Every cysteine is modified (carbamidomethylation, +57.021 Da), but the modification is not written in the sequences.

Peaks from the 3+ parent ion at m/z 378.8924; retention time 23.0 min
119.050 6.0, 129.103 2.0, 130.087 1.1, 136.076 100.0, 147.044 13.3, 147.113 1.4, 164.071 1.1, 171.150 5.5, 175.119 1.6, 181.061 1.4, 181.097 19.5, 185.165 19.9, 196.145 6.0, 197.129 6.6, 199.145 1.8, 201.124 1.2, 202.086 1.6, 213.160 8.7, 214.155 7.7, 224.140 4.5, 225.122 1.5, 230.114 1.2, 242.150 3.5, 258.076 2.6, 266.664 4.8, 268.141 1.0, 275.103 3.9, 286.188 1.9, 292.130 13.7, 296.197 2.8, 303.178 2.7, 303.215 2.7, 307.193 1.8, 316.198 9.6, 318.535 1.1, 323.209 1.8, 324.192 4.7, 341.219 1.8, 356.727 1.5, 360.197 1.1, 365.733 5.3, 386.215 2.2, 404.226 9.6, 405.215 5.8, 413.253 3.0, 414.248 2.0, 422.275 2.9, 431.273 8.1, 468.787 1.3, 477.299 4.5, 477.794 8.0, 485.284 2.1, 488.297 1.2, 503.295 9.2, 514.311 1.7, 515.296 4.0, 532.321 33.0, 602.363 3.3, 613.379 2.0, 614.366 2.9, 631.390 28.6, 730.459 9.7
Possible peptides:
#1 YQLVVTQRK | confident, 99%
Bonds covered: 7 of 8; Order not fixed by the main ion series: Y1-Q2
Annotated peaks: 136.076 = immonium Y | 532.321 = y4 | 631.390 = y5 | 185.165 = internal LV-CO | 292.130 = b2 | 730.459 = y6 | 316.198 = y5^2+ | 213.160 = internal LV | 431.273 = y3 | 477.794 = y8-NH3^2+ | 214.155 = internal QL-CO | 405.215 = b3 | 171.150 = internal VV-CO | 365.733 = y6^2+ | 266.664 = y4^2+ | 477.299 = y8-H2O^2+ | 515.296 = y4-NH3 | 275.103 = b2-NH3 | 242.150 = internal QL | 614.366 = y5-NH3 | 422.275 = y7^2+ | 303.215 = y2 | 386.215 = internal TQR | 485.284 = internal VTQR | 129.103 = y1-H2O | 414.248 = y3-NH3 | 613.379 = y5-H2O | 286.188 = y2-NH3 | 341.219 = internal QLV | 307.193 = y5-H2O^2+ | 199.145 = internal VV | 514.311 = y4-H2O | 356.727 = y6-H2O^2+ | 147.113 = y1 | 201.124 = internal VT | 230.114 = internal TQ | 130.087 = y1-NH3

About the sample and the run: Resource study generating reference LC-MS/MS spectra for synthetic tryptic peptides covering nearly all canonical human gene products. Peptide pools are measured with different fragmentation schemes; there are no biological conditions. Recorded for this sample: run type: standard. The data were collected using HCD fragmentation. The peptides are synthetic standards.